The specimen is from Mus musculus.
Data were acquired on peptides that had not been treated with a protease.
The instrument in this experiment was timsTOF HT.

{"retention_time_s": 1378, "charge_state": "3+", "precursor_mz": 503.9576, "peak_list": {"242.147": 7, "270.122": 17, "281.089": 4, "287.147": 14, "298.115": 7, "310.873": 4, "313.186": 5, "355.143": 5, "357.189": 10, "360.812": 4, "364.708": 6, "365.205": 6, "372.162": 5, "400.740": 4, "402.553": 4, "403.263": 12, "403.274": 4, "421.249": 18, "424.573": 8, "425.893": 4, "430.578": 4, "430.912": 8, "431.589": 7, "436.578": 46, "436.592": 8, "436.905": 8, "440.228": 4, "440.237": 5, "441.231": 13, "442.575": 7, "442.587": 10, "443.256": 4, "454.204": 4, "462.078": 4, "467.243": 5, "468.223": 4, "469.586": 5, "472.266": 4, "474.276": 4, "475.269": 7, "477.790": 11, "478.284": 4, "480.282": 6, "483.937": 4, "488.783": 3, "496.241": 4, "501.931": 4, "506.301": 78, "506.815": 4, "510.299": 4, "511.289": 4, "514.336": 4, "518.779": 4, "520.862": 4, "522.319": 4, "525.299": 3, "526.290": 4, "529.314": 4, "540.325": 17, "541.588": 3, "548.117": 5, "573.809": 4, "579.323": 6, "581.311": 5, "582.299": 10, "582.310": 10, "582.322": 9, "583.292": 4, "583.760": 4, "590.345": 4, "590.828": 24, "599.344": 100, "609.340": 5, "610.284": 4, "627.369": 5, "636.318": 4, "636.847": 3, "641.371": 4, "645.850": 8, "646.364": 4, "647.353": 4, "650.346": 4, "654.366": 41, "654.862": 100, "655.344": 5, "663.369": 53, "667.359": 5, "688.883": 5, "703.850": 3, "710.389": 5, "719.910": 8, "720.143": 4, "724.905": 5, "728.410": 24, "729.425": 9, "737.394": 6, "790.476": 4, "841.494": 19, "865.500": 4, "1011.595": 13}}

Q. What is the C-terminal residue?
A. Lysine (K).

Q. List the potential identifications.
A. ALQWGLLSTHQKK
Match confidence: firm

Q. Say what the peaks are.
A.
b3+: 313.186
internal WGL: 357.189
y6++: 364.708
y3+: 403.263
y7++: 421.249
internal STHQ: 454.204
y8++: 477.790
y9++: 506.301
y4-H2O+: 522.319
y4+: 540.325
y10-H2O++: 590.345
y10-NH3++: 590.828
y10++: 599.344
y5+: 641.371
y11-H2O++: 654.366
y11-NH3++: 654.862
y11++: 663.369
y6-H2O+: 710.389
y12++: 719.910
y6+: 728.410
y7+: 841.494
y9+: 1011.595